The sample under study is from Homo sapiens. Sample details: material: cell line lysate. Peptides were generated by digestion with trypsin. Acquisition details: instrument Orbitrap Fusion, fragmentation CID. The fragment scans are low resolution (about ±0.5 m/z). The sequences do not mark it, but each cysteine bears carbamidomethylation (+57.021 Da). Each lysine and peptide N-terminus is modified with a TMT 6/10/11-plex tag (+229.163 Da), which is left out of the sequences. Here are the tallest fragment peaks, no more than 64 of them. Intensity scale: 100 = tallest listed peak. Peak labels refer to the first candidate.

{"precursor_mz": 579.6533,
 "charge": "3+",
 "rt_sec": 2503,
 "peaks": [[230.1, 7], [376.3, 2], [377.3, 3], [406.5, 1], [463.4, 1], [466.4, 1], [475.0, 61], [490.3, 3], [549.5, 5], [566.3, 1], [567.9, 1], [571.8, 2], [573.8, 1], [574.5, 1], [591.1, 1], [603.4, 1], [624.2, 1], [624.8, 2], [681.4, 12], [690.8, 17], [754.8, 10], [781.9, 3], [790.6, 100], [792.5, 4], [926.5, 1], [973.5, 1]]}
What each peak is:
m/z 376.3: y1 +K
m/z 926.5: y5
m/z 624.8: y8++ +LAD(na)
m/z 377.3: b1 +F
m/z 490.3: b2 +L
m/z 603.4: b3 +L
Plausible peptides: {"FLLADNLYCK with a sodium ion in place of a proton (+21.982 Da) (unlocalised)": "40%", "other": "60%"}
Neutral mass: 1735.938 Da